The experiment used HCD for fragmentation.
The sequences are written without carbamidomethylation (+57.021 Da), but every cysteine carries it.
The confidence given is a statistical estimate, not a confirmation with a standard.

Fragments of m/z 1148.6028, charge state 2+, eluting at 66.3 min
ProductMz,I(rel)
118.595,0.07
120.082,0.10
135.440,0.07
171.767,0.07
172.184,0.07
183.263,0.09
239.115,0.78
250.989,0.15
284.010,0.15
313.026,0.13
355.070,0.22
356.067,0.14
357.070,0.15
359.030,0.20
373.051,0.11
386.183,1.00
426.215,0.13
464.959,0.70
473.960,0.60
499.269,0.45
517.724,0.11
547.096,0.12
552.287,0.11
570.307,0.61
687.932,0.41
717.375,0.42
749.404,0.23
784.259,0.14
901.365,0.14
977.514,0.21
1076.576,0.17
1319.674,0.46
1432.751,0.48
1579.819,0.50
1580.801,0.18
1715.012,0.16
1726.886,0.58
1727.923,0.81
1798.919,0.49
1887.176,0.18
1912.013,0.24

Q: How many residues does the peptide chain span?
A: 19 residues in total.

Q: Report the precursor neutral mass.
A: It comes to 2295.191 Da, via (m/z − 1.00728) × 2.

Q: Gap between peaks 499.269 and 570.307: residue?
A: Here the gap is 71.038, a match for alanine (A) with its residue mass of 71.037.

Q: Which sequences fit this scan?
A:
1. THFLAFFLNEVEVQEGFLR (99%)

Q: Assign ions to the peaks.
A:
120.082 → F immonium
239.115 → b2
386.183 → b3
499.269 → b4
570.307 → b5
717.375 → b6
749.404 → y6
1076.576 → y9
1319.674 → b11
1432.751 → y12
1579.819 → y13
1726.886 → y14

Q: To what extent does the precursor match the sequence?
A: Against the calculated m/z of 1148.5917, the error is +9.7 ppm.

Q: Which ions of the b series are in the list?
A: b2, b3, b4, b5, b6 and b11.